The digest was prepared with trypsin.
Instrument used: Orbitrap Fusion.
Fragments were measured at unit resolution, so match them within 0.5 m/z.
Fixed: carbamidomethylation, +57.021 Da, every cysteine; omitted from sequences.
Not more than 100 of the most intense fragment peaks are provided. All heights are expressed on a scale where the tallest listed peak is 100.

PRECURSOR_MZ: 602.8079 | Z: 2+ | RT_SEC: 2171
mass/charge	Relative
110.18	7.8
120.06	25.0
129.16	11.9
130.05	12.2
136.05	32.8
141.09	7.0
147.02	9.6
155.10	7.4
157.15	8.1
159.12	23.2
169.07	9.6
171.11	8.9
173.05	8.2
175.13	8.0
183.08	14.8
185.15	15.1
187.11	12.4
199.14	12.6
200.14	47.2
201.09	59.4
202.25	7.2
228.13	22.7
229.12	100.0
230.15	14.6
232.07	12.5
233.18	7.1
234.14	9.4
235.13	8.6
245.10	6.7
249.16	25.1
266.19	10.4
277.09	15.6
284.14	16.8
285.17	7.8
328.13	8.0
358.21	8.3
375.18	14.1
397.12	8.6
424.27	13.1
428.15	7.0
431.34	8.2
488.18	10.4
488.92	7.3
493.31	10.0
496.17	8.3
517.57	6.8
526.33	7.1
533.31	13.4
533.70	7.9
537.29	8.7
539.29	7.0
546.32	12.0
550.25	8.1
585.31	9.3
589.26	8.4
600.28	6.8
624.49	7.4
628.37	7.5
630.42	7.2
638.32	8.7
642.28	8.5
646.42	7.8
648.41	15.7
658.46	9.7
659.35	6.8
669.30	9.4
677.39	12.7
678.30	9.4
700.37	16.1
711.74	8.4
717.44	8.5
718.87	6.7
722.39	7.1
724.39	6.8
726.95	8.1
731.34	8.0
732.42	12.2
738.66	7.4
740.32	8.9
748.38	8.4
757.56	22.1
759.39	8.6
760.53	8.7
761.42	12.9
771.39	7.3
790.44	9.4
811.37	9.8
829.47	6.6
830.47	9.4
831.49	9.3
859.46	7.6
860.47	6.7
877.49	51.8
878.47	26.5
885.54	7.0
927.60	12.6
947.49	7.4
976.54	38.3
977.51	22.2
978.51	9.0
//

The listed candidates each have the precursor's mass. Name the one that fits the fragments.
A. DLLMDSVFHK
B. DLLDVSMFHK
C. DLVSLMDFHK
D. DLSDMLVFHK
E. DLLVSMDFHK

Option C: DLVSLMDFHK. Number of matched b and y ions: 7 for A, 8 for B, 12 for C, 6 for D and 9 for E.

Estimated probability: 99%
Annotation: 229.12 -> b2, 201.09 -> a2, 877.49 -> y7, 976.54 -> y8, 878.47 -> y7 iso1, 120.06 -> imm(F), 977.51 -> y8 iso1, 284.14 -> y2, 677.39 -> y5, 546.32 -> y4, 129.16 -> y1-H2O, 266.19 -> y2-H2O, 147.02 -> y1, 790.44 -> y6, 431.34 -> y3, 328.13 -> b3, 110.18 -> imm(H), 859.46 -> y7-H2O, 488.92 -> y8^2